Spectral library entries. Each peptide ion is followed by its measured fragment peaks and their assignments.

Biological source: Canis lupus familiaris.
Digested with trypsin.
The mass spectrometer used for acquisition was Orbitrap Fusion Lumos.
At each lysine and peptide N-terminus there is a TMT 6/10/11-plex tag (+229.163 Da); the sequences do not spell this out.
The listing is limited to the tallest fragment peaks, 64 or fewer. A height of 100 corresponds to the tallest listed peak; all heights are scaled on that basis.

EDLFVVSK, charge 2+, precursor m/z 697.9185
100.571:5,
110.893:4,
114.630:6,
116.128:5,
136.076:7,
173.150:9,
211.875:7,
213.832:8,
230.158:8,
230.170:85 [tag ion],
238.126:7,
248.181:11,
291.171:11,
331.217:11 [a_1],
359.213:24 [b_1],
365.359:8,
376.249:7,
376.276:50 [y_1],
407.742:9,
442.744:8,
463.308:65 [y_2],
474.240:100 [b_2],
490.319:16,
499.816:9,
559.332:11 [a_3],
562.377:51 [y_3],
587.324:50 [b_3],
591.367:22,
661.445:28 [y_4],
704.453:20,
706.398:23 [a_4],
719.129:11,
734.394:61 [b_4],
799.528:17,
803.528:8,
805.468:22 [a_5],
808.515:27 [y_5],
818.420:9,
833.462:88 [b_5],
921.599:31 [y_6],
932.533:45 [b_6],
1019.560:14 [b_7],
1025.724:10,
1036.629:15 [y_7],
1052.086:9,
1116.343:8,
1126.784:10,
1147.808:10,
1165.666:13,
1236.711:12,
1239.714:70,
1346.839:10
Chance of being right: 0.99